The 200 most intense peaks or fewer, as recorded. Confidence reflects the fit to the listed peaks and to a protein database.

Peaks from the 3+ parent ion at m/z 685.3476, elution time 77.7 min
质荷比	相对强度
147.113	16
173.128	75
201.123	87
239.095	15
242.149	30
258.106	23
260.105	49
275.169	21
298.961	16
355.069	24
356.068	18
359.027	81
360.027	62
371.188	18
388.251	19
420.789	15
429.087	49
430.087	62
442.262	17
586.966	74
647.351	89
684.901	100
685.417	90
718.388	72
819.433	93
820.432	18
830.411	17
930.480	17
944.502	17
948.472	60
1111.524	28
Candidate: SLLQMQELYETAMQLQK
Conf.: 99%
Chemical formula: C89H148N22O29S2
Theoretical neutral mass: 2053.0224 Da
Precursor error: -0.7 ppm
Explained intensity: 55%
Bond coverage: 11 of 16
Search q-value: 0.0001
From protein: 3-methyl-2-oxobutanoate hydroxymethyltransferase (ECM31, P38122)
Protein positions: 187-203
Taxon: Saccharomyces cerevisiae
Precursor neutral mass: 2053.021 Da
Annotation:
y7+: 819.43
y5+: 647.35
b2+: 201.12
a2+: 173.13
y6+: 718.39
y8+: 948.47
internal QM: 260.11
internal LQ: 242.15
y9+: 1111.52
internal QE: 258.11
y2+: 275.17
y3+: 388.25
y7+ 13C: 820.43
internal QEL: 371.19
y8-H2O+: 930.48
b4+: 442.26
b7+: 830.41
y1+: 147.11

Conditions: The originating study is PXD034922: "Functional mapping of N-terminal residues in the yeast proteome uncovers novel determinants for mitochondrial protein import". Origin (species): Saccharomyces cerevisiae. IgG affinity purification of protein A-tagged NAT subunits with ribosomes; overnight trypsin digestion; nanoLC C18 50 cm column, 98 min gradient; Q Exactive Plus, positive mode, Top20 data-dependent HCD. Experimental condition: strain: BY4741; material: cells; genotype: NAT3-protein A tagged; treatment: bait Nat3p (NatB); extract: IgG affinity purification of translating ribosomes (sel-TRAP). Digested with trypsin. The method of fragmentation was HCD.